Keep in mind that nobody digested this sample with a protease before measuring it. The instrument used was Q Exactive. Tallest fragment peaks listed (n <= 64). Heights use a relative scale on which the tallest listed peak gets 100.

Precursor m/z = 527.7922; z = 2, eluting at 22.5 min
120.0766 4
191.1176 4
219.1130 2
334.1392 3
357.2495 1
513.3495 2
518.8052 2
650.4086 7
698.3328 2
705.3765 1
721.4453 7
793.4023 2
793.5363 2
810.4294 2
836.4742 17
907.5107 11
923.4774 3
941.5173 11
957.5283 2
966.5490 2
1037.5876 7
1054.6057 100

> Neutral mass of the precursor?
The m/z less the proton mass (1.00728), all multiplied by 2, is 1053.570 Da.

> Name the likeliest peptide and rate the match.
FADAHRPKL [0.99]

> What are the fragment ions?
{"357.2495": "y3", "513.3495": "y4", "650.4086": "y5", "721.4453": "y6", "836.4742": "y7", "907.5107": "y8", "219.1130": "b2", "334.1392": "b3", "698.3328": "b6", "923.4774": "b8", "191.1176": "a2"}